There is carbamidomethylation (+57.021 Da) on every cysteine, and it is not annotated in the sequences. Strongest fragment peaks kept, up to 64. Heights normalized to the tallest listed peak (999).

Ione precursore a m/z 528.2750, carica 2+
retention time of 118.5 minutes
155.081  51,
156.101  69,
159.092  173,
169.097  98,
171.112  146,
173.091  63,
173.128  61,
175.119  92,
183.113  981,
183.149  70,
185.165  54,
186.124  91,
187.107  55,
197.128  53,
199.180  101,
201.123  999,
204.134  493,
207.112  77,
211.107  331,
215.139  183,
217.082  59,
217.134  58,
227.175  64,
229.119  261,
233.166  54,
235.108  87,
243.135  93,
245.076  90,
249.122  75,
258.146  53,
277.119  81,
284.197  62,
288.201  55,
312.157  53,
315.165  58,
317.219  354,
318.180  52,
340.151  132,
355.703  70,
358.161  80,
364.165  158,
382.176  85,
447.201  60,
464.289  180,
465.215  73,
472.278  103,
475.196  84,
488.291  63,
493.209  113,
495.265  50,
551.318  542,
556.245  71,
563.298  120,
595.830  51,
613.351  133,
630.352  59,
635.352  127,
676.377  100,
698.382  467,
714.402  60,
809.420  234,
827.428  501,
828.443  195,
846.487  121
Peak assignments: 171.112 [internal LG]; 186.124 [y2-H2O]; 187.107 [y2-NH3]; 201.123 [a2]; 204.134 [y2]; 207.112 [internal FS-CO]; 211.107 [b2-H2O]; 229.119 [b2]; 235.108 [internal FS]; 249.122 [internal EF-CO]; 277.119 [internal EF]; 317.219 [y3]; 318.180 [internal FLG]; 340.151 [b3-H2O]; 358.161 [b3]; 364.165 [internal FSF-H2O]; 382.176 [internal FSF]; 464.289 [y4]; 551.318 [y5]; 698.382 [y6]; 809.420 [y7-H2O]; 827.428 [y7]
Peptide call: EVEFSFLGK (confidence 99%)
PTMs: none | Calculated monoisotopic mass: 1054.5335 Da | Precursor error: +1.8 ppm | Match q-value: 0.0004 | Source protein: Probable membrane transporter protein (aq_1462, O67443) | Residues: 166-174 | Taxon: Aquifex aeolicus | Neutral mass: 1054.535 Da | Order not fixed by the main ion series: E1-V2, G8-K9

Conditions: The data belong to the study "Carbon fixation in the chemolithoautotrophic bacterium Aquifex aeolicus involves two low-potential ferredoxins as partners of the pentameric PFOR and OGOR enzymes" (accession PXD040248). The sample was taken from Aquifex aeolicus. Cells lysed, total soluble and membrane proteins solubilised in 5% SDS, trypsin digested on S-Trap micro columns; nano-LC C18 (EASY-spray) on Q Exactive Plus, top-10 data-dependent acquisition, Proteome Discoverer/Sequest search. Conditions of this sample: strain: VF5; material: cells; medium: SME mineral medium with thiosulfate under H2/CO2; time: late exponential phase; extract: total protein extract (5% SDS), S-Trap digestion. The protease here was trypsin. Ions fragmented via HCD.